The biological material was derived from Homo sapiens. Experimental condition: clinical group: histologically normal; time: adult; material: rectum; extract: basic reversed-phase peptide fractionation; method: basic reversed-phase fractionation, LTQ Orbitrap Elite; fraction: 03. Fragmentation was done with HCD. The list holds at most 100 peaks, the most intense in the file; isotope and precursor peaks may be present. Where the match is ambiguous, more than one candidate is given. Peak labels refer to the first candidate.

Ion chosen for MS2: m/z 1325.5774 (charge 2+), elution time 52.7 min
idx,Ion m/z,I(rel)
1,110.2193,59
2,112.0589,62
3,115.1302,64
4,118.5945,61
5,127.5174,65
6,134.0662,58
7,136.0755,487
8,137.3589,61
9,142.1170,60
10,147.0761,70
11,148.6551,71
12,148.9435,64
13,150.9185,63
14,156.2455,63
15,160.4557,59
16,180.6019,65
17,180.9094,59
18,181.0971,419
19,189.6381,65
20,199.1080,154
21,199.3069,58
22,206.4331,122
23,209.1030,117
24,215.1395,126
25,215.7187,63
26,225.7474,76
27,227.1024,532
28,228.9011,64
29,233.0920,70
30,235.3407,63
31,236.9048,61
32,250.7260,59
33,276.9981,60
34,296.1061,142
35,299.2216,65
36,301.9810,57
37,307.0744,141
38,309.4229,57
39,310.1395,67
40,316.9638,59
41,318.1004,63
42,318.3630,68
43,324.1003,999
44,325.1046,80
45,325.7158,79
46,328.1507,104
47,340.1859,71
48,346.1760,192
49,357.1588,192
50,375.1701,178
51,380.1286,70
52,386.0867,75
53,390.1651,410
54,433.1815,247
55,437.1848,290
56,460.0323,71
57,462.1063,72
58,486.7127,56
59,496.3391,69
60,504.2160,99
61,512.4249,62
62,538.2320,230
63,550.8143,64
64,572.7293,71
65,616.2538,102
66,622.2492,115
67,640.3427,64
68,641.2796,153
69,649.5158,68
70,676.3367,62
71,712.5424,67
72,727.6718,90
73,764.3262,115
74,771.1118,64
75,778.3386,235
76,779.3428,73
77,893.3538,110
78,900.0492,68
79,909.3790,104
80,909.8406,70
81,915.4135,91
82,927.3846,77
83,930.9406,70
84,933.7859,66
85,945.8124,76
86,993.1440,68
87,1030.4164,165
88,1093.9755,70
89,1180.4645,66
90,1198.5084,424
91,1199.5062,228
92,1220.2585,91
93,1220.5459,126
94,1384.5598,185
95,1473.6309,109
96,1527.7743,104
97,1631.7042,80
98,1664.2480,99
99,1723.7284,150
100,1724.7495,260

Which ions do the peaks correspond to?
433.18: y_3, 504.22: y_4, 641.28: y_5, 778.34: y_6, 893.35: y_7, 1030.42: y_8, 1198.51: y_10, 1384.56: y_12, 1723.73: y_15, 324.10: b_2, 437.18: b_3, 538.23: b_4, 764.33: b_6, 927.38: b_7, 909.38: b_7-H2O, 296.11: a_2, 310.14: int. TPE-H2O, 328.15: int. TPE, 340.19: int. PEL, 357.16: int. C[+57.0215]LT-H2O, 375.17: int. C[+57.0215]LT, 390.17: int. PEY, 136.08: imm Y, 325.10: b_2 isotope, 779.34: y_6 isotope, 1199.51: y_10 isotope

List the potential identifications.
YC[+57.0215]LTPEYPELGEPAHN[+0.9840]HHAHNY
Certainty: 99%